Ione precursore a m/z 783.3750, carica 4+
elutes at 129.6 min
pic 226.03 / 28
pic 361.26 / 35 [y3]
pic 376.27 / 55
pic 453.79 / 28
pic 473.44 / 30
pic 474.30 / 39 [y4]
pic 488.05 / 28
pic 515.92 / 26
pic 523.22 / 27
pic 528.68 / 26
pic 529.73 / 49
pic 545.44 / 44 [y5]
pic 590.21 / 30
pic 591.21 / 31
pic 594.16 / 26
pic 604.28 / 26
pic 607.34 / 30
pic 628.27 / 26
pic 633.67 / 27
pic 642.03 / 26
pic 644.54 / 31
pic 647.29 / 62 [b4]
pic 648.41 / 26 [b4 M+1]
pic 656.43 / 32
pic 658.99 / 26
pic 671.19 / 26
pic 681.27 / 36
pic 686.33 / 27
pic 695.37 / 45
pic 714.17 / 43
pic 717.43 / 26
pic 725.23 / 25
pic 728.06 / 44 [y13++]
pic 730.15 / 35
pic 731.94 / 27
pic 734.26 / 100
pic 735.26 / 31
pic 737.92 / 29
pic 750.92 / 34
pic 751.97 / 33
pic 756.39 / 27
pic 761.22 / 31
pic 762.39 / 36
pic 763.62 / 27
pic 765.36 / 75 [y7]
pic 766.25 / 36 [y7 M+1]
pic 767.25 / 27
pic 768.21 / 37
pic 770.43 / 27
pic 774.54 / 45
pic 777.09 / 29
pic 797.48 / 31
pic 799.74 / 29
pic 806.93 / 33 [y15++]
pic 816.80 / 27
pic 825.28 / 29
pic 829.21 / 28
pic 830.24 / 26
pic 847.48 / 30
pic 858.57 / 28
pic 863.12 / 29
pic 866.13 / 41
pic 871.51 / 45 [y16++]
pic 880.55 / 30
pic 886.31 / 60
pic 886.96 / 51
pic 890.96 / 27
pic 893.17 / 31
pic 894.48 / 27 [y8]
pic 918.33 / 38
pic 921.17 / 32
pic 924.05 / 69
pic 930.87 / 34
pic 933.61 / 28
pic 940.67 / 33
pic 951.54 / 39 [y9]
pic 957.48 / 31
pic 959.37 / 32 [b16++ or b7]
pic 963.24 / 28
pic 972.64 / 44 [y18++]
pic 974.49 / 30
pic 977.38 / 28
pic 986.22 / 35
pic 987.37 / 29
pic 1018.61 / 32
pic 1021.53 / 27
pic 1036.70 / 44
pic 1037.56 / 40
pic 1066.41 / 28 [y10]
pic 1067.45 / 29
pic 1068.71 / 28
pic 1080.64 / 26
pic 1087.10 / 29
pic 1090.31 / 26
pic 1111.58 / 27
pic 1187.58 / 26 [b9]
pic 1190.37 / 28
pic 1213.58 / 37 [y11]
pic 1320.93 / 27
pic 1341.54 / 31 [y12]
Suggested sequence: [TMT6plex]-GC[Carbamidomethyl]TVSPQVEDSEGTIQFDGEGYALVSR (prob. 0.99)
Modified residues: a TMT 6/10/11-plex tag on the N-terminus and carbamidomethylation on C2
Chemical formula: C130[13C]4H209N34[15N]O49S
Calculated mass: 3129.4764 Da
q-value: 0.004
Taxon: Homo sapiens
Precursor neutral mass: 3129.471 Da
Residues whose order the peaks leave open: G1-V4, S5-E9, D10-S11, G13-T14, G21-Y22, V25-R27

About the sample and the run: The biological source of the sample is Homo sapiens. enzyme=trypsin. MS instrument: Orbitrap Fusion | fragmentation: CID. Fragments were measured at unit resolution, so match them within 0.5 m/z.